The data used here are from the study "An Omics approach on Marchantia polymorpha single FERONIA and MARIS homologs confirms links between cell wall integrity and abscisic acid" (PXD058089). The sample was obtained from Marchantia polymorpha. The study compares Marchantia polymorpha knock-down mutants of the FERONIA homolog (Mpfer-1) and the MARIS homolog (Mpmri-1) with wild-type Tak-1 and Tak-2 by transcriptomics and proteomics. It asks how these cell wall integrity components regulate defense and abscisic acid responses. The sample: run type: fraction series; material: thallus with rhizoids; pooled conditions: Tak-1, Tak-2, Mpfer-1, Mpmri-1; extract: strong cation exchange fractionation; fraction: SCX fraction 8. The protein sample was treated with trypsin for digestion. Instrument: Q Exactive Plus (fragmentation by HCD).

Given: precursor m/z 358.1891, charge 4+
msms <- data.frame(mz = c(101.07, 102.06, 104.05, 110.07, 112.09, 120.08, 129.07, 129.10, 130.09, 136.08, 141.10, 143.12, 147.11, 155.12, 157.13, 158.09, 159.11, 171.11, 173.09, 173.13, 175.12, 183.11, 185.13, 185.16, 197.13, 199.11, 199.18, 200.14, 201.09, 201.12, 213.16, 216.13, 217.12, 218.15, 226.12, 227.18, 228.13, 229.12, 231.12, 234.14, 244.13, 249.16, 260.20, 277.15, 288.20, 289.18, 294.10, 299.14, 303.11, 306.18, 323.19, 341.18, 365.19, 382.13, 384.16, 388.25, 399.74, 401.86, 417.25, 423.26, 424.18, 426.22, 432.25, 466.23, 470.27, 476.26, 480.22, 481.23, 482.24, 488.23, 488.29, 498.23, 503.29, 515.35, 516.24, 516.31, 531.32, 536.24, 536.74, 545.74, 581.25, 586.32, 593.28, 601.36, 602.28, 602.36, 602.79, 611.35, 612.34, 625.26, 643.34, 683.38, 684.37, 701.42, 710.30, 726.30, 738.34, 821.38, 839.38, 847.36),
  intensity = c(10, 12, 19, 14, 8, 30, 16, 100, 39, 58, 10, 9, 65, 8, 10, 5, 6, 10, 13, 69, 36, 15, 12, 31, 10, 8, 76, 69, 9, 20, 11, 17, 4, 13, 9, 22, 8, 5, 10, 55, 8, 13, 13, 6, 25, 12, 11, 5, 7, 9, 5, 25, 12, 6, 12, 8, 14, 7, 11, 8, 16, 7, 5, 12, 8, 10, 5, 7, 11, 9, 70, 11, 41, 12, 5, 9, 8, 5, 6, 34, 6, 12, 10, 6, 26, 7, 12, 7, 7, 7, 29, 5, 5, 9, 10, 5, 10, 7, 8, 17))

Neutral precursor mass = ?
Result 1428.727 Da; calc: (m/z − 1.00728) × 4.

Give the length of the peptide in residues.
12 residues long.

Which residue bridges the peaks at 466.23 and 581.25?
With a residue mass of 115.03, aspartate (D) matches the gap of 115.02.

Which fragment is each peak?
y1 +K = 147.11, y2 +S = 234.14, y3 +M = 365.19, y4 +T = 466.23, y5 +D = 581.25, y6 +E = 710.30, y7 +H = 847.36, y7++ = 424.18, y8++ +K = 488.23, y9++ +D = 545.74, y10++ +L = 602.28, y10+++ = 401.86, b2 +II = 227.18, y1-H2O = 129.10, y1-NH3 = 130.09, y2-H2O = 216.13, y2-NH3 = 217.12, y9-H2O++ = 536.74, y10-H2O++ = 593.28, a2 = 199.18, int HED = 382.13, E immonium = 102.06, M immonium = 104.05, H immonium = 110.07

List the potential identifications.
IILDKHEDTMSK
ID confidence: confident